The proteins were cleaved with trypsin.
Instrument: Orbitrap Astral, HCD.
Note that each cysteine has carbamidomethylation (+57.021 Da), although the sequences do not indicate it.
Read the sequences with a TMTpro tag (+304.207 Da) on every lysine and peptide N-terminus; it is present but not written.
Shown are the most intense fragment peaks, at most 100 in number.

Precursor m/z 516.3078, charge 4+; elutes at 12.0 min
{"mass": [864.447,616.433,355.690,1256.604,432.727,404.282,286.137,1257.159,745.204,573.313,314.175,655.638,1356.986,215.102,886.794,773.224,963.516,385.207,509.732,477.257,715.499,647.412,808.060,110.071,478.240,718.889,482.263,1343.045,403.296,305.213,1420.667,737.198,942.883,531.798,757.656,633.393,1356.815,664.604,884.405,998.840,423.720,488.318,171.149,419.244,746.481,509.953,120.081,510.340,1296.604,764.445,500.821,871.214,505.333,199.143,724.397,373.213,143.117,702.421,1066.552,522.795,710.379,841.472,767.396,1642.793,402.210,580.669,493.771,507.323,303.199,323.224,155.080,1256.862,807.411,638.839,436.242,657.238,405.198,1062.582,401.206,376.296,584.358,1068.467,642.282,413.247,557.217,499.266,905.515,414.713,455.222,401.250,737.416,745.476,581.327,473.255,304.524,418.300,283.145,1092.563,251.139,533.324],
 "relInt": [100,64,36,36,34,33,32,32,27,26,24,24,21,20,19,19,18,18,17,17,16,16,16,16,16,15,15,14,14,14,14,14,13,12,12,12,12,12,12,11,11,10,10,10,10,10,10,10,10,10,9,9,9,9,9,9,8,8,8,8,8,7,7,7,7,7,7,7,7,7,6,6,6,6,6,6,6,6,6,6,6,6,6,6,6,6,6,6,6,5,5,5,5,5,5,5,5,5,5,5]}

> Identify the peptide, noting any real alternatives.
VLVVADVVVPGHGPPFR
Reliability: 99%

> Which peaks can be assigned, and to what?
m/z 110.071: immonium H
m/z 120.081: immonium F
m/z 286.137: int VAD
m/z 305.213: intact tag
m/z 355.690: y6++
m/z 385.207: int VVAD
m/z 402.210: y3-NH3
m/z 404.282: b1
m/z 419.244: y3
m/z 432.727: y8++
m/z 482.263: y9++
m/z 499.266: y4-NH3
m/z 531.798: y10++
m/z 573.313: y5
m/z 581.327: y11++
m/z 616.433: b3
m/z 638.839: y12++
m/z 710.379: y6
m/z 715.499: b4
m/z 767.396: y7
m/z 864.447: y8
m/z 963.516: y9
m/z 1062.582: y10

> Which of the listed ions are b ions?
b1, b3 and b4.

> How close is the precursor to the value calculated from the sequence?
Computed m/z 516.3088, giving -1.9 ppm error.

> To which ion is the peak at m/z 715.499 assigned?
m/z 715.499 = b4; the first 4 residues (VLVV), charge 1+.

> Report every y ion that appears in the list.
y3, y5, y6, y7, y8, y9, y10, y11 and y12.